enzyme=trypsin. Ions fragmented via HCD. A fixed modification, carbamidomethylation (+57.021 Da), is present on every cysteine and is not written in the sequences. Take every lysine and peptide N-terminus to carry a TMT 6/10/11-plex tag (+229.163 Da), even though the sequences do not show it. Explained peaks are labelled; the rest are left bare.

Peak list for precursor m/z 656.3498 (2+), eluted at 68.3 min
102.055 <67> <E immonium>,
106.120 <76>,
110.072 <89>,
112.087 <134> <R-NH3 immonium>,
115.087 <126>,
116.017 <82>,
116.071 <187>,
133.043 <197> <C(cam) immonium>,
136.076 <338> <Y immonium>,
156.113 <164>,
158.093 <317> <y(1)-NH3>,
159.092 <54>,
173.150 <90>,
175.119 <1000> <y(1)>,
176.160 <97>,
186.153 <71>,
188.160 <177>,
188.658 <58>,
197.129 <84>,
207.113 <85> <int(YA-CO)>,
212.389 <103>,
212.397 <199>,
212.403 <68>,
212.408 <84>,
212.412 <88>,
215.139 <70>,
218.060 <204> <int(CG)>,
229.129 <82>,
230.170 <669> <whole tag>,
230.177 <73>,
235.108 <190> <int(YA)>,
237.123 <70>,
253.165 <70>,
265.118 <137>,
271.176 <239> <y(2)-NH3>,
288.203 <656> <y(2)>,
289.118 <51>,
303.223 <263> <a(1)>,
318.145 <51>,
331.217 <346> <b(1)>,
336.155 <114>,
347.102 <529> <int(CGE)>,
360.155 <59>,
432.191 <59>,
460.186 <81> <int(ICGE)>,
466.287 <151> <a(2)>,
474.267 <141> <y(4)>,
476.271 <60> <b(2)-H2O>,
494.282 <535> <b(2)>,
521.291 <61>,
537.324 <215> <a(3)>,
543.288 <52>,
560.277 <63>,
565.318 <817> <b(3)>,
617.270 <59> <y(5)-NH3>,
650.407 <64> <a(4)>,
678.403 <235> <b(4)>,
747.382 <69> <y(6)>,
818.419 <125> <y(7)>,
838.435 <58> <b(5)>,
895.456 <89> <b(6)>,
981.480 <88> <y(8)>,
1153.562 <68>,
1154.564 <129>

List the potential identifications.
TYAICGEIR (0.99)

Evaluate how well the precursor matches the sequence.
Since the calculated m/z is 656.3501, the error works out to -0.4 ppm.

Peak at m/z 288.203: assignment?
The ion at m/z 288.203 is y(2), corresponding to the last 2 residues (IR), charge 1+.